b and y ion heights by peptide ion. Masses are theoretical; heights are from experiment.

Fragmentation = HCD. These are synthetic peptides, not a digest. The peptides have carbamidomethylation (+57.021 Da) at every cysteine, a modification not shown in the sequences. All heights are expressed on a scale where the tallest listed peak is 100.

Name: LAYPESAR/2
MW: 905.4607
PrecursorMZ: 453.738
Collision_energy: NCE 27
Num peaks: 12
175.1190 2 y1
185.1284 20 b2
280.1454 33 y5^2+
333.1881 5 y3
348.1918 3 b3
361.6770 30 y6^2+
445.2445 2 b4
462.2307 9 y4
559.2834 100 y5
722.3468 35 y6
732.3563 2 b7
793.3839 16 y7

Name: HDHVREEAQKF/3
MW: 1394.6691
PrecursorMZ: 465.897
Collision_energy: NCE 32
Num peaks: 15
166.0863 61 y1
253.0931 100 b2
294.1812 24 y2
323.1644 7 b5^2+
387.6857 7 b6^2+
390.1520 7 b3
452.2070 78 b7^2+
487.7256 87 b8^2+
551.7549 80 b9^2+
572.2989 20 y9^2+
615.8024 27 b10^2+
629.8124 16 y10^2+
903.4067 10 b7
974.4438 30 b8
1102.5024 13 b9

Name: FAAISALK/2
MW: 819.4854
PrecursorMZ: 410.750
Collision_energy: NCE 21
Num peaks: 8
147.1128 6 y1
219.1128 50 b2
260.1969 2 y2
290.1499 14 b3
418.2660 11 y4
531.3501 14 y5
602.3872 100 y6
673.4243 33 y7

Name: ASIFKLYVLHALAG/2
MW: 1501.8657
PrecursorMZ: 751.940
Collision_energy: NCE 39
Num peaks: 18
147.0764 15 y2
159.0764 20 b2
260.1605 5 y3
272.1605 49 b3
331.1976 6 y4
419.2289 20 b4
468.2565 47 y5
547.3239 11 b5
581.3406 12 y6
586.8450 51 b10^2+
622.3635 21 b11^2+
660.4079 50 b6
823.4713 33 b7
843.4723 7 y8
922.5397 57 b8
956.5564 6 y9
1035.6238 100 b9
1231.7197 4 y11

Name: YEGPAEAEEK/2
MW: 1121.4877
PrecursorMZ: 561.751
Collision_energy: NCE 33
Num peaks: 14
147.1128 12 y1
276.1554 6 y2
293.1132 41 b2
350.1347 7 b3
387.1874 9 y7^2+
405.1980 6 y3
415.6982 11 y8^2+
476.2351 13 y4
605.2777 7 y5
647.2672 4 b6
676.3148 16 y6
773.3676 18 y7
830.3890 100 y8
959.4316 15 y9

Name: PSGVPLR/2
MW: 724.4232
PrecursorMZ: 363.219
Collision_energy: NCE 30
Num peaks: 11
175.1190 13 y1
185.0921 9 b2
242.1135 7 b3
271.1765 1 y5^2+
288.2030 1 y2
341.1819 3 b4
385.2558 25 y3
438.2347 1 b5
484.3242 3 y4
541.3456 38 y5
628.3777 100 y6

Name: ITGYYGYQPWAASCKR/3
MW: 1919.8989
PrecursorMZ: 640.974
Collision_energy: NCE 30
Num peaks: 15
175.1190 19 y1
215.1390 51 b2
272.1605 6 b3
488.2451 27 y8^2+
550.2766 6 y4
621.3137 24 y5
662.3168 31 y11^2+
692.3508 22 y6
743.8484 44 y12^2+
825.3801 16 y13^2+
853.8908 42 y14^2+
878.4301 8 y7
904.4147 30 y15^2+
975.4829 100 y8
1103.5415 16 y9

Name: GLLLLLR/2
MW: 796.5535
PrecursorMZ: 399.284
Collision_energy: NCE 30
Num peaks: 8
171.1128 28 b2
175.1190 21 y1
284.1969 19 b3
288.2030 17 y2
314.2312 2 y5^2+
401.2871 65 y3
514.3712 99 y4
627.4552 100 y5

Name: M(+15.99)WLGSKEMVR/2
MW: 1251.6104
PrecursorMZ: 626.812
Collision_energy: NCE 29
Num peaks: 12
175.1190 20 y1
334.1220 38 b2
405.2278 4 y3
447.2061 35 b3
460.2551 25 y8^2+
534.2704 9 y4
553.2948 11 y9^2+
662.3654 10 y5
749.3975 14 y6
806.4189 100 y7
919.5030 77 y8
1105.5823 4 y9